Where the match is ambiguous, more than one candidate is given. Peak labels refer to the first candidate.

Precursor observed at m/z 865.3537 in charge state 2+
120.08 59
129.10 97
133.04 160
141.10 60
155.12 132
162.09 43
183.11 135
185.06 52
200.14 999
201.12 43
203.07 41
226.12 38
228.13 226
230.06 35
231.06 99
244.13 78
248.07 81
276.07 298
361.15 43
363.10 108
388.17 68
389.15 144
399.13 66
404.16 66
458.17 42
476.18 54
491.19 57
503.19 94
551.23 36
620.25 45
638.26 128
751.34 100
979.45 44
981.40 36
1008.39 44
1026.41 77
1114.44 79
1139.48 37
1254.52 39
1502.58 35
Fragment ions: y9 1114.44; y12 1502.58; b2 228.13; b3 388.17; b4 503.19; y2-H2O 231.06; a2 200.14; int. IS-H2O 183.11; int. IS 201.12; int. SC(cam)-H2O 230.06; int. DK 244.13; int. SC(cam) 248.07; int. C(cam)D 276.07; int. ISC(cam) 361.15; int. SC(cam)D 363.10; int. IC(cam)D 389.15; int. C(cam)DK 404.16; int. C(cam)DIS 476.18; int. SC(cam)DK 491.19; int. C(cam)DKF 551.23; immonium F 120.08; immonium C(cam) 133.04
Match: NIC(cam)DISC(cam)DKFLDDD [90%]
Calculated mass: 1728.6971 Da | Mass error: -2.5 ppm | Share of listed intensity explained: 73% | Bonds covered: 4 of 13 | Taxon: Homo sapiens | Measured neutral mass: 1728.693 Da

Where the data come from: The biological material was derived from Homo sapiens. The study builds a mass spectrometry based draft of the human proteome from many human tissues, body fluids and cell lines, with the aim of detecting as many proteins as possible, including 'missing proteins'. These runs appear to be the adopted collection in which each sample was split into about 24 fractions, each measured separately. The fragmentation method was HCD.